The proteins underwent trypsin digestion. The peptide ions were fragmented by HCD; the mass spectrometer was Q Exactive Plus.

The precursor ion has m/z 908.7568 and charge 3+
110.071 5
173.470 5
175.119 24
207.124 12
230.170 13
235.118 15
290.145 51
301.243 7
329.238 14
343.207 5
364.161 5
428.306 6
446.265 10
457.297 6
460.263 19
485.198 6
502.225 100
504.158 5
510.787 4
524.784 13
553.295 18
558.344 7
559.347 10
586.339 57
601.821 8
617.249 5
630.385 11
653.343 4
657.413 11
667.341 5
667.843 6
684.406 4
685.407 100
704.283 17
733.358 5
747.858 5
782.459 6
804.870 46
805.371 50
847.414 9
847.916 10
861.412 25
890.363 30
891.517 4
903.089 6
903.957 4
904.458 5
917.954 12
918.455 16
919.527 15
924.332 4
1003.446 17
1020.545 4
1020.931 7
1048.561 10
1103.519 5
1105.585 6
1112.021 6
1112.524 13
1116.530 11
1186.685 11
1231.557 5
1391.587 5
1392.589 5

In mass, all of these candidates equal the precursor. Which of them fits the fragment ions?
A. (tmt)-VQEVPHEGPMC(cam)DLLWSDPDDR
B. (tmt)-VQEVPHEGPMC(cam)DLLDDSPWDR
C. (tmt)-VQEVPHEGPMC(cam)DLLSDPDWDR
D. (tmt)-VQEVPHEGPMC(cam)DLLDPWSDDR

A = (tmt)-VQEVPHEGPMC(cam)DLLWSDPDDR. Matched ions (b and y): 26 for A, 24 for B, 24 for C and 24 for D.

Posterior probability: 99%
Explained peaks: {"y1": 175.119, "y2": 290.145, "y4": 502.225, "y5": 617.249, "y6": 704.283, "y7": 890.363, "y8": 1003.446, "y9": 1116.530, "y10": 1231.557, "y11": 1391.587, "b1": 329.238, "b2": 457.297, "b3": 586.339, "b4": 685.407, "b5": 782.459, "b6++": 460.263, "b7": 1048.561, "b7++": 524.784, "b8": 1105.585, "b8++": 553.295, "b9++": 601.821, "b10++": 667.341, "b12++": 804.870, "b13++": 861.412, "b14++": 917.954, "b17++": 1112.021, "y4-NH3": 485.198, "b17-NH3++": 1103.519, "a1": 301.243, "a3": 558.344, "a4": 657.413, "prec-NH3+++": 903.089, "internal PH-CO": 207.124, "internal PH": 235.118, "internal PHE": 364.161, "internal PMC(cam)D": 504.158, "Imm-H": 110.071, "whole tag": 230.170, "b10++ M+1": 667.843, "b12++ M+1": 805.371, "b14++ M+1": 918.455, "b17++ M+1": 1112.524, "y11 M+1": 1392.589}